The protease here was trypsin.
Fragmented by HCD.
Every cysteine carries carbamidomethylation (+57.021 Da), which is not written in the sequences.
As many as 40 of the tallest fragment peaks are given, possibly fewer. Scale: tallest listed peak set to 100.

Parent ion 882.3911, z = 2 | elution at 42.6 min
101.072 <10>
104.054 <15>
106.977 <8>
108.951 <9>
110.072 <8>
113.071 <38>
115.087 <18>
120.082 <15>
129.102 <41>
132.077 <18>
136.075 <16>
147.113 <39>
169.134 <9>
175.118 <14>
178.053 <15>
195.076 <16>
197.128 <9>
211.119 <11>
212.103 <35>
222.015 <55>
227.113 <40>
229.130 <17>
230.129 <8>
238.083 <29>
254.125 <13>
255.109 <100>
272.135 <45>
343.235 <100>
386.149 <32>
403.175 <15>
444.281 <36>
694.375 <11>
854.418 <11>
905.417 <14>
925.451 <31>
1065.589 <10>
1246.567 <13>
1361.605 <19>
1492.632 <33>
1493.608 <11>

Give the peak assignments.
343.235  y3
255.109  b2-NH3
272.135  b2
129.102  y1-H2O
147.113  y1
444.281  y4
1492.632  y13
386.149  b3-NH3
925.451  y8
1361.605  y12
136.075  immonium Y
403.175  b3
104.054  immonium M
254.125  b2-H2O
1246.567  y11
694.375  y6
854.418  y7
197.128  int(PV)
169.134  int(PV-CO)

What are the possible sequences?
NR(cit)MDGTYACSYTPVK
Conf.: 95%

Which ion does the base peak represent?
m/z 343.235, ion y3, the last 3 residues (PVK), charge 1+.

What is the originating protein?
Filamin-B (FLNB, O75369), residues 698 to 712.

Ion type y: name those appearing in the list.
y1, y3, y4, y6, y7, y8, y11, y12 and y13.